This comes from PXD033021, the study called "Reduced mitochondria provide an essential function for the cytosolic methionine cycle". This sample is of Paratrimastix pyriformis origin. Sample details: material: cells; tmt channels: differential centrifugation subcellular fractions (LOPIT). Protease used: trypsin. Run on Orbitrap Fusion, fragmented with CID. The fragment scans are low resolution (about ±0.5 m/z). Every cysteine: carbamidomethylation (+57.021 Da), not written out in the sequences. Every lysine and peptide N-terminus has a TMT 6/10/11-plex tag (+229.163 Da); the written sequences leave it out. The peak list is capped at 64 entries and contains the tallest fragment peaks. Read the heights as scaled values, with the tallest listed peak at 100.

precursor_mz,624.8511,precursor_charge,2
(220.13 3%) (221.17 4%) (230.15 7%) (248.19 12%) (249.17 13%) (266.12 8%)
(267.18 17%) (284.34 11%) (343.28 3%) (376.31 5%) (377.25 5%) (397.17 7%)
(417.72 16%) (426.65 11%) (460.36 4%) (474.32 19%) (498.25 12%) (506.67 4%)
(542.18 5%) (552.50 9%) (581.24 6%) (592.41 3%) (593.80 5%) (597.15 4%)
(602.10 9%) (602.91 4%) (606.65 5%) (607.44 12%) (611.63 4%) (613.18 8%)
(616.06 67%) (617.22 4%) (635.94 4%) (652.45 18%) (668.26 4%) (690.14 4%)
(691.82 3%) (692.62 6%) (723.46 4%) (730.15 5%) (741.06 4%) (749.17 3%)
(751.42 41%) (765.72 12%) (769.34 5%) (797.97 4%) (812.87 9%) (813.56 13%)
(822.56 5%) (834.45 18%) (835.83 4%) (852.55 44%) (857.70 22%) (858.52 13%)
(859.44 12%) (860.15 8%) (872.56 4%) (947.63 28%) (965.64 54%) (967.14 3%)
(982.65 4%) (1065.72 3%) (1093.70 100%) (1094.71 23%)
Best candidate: FGFAVTIQH
Confidence: 99%
Competing matches: -
PTMs: only the fixed ones; Elemental formula: C57[13C]4H90N13[15N]O14; Share of listed intensity explained: 58%; Backbone bonds with an ion: 6 of 8; Protein match: NAD(P) transhydrogenase, mitochondrial (PAPYR_8461, B0F474); Location: 563-571; Protein's organism: Paratrimastix pyriformis; Neutral mass: 1247.688 Da; Cleavage: one end was not made by the enzyme; Order taken from the database: G2-A4
Identified fragments:
| m/z | ion |
|---|---|
| 284.34 | y2 +QH |
| 397.17 | y3 +I |
| 498.25 | y4 +T |
| 872.56 | y8 |
| 652.45 | b4 |
| 751.42 | b5 +V |
| 852.55 | b6 +T |
| 965.64 | b7 +I |
| 1093.70 | b8 +Q |
| 266.12 | y2-18 |
| 267.18 | y2-17 |
| 834.45 | b6-18 |
| 947.63 | b7-18 |
| 723.46 | a5 |
| 1065.72 | a8 |
| 616.06 | parent-18^2 |
| 1094.71 | b8 13C |